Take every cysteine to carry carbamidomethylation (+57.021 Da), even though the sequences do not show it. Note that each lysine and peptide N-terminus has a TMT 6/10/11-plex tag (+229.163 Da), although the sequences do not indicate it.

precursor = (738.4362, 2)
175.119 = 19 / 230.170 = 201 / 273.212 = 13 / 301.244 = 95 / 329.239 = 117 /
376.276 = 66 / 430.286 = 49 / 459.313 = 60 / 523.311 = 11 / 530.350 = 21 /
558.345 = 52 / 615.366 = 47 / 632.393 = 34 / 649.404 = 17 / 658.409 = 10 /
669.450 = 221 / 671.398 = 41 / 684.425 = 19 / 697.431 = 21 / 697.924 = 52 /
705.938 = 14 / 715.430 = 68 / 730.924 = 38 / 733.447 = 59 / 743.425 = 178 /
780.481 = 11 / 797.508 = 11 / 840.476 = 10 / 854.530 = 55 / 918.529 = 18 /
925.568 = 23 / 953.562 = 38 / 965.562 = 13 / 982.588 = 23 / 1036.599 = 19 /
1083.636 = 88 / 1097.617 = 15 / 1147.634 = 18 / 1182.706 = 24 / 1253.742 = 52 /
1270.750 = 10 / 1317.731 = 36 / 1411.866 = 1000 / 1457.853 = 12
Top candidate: VTQGQPLM[+15.9949]K (confidence 99%)
Chemical formula: C59[13C]8H116N14[15N]2O18S
Bonds covered: 8 of 8
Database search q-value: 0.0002
Precursor neutral mass: 1474.858 Da
Stretches of unproven order: none
Peak annotations:
669.450,y4-CH4SO
230.170,intact tag
743.425,b5
329.239,b1
301.244,a1
1083.636,y8-CH4SO
715.430,a5
376.276,y1
459.313,y2-CH4SO
733.447,y4
854.530,y6-CH4SO
558.345,b3
430.286,b2
615.366,b4
953.562,b7
925.568,a7
982.588,y7-CH4SO
530.350,a3
1036.599,b8-CH4SO
1147.634,y8
918.529,y6
523.311,y2
797.508,y5-CH4SO
840.476,b6

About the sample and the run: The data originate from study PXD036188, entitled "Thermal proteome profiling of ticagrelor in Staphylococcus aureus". organism=Staphylococcus aureus. Recorded for this sample: tmt mix: ticagrelor doses and temperatures (2D thermal proteome profiling). The proteins underwent trypsin digestion. MS instrument: Q Exactive.